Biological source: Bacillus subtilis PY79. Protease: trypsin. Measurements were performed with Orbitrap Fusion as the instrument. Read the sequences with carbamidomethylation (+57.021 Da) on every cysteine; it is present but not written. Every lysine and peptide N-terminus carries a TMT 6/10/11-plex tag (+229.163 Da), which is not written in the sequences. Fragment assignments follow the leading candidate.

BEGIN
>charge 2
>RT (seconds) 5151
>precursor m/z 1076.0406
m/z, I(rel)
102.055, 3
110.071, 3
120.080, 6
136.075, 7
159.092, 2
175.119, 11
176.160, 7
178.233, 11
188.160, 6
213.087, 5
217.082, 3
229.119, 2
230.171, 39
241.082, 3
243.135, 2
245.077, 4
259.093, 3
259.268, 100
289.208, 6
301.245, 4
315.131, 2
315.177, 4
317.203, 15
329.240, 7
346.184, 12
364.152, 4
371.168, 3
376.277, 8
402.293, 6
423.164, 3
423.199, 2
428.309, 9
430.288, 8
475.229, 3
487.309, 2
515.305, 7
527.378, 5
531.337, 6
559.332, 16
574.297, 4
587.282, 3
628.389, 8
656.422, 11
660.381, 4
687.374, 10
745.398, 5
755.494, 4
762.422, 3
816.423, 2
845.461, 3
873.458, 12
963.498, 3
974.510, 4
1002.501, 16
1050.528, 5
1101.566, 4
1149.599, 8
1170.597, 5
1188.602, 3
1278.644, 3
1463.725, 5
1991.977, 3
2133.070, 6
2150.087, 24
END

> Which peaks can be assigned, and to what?
102.055 immonium E; 120.080 immonium F; 175.119 y1; 230.171 tag ion; 289.208 a1; 315.131 EGQ internal; 317.203 b1; 346.184 y3; 364.152 SFE internal; 402.293 a2; 430.288 b2; 475.229 y4; 531.337 a3; 559.332 b3; 574.297 y5; 687.374 y6; 745.398 b5; 816.423 y7; 845.461 a6; 873.458 b6; 963.498 y8; 974.510 a7; 1002.501 b7; 1050.528 y9; 1101.566 b8; 1149.599 y10; 1170.597 b9-H2O; 1188.602 b9; 1278.644 y11; 1463.725 y13

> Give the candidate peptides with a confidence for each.
SLEEGQEVSFEIVEGNR (confident)

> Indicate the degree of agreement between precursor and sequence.
By calculation the m/z is 1076.0420, which means an error of -1.3 ppm.

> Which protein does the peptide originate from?
Cold shock protein CspD (cspD, P51777), residues 40 to 56.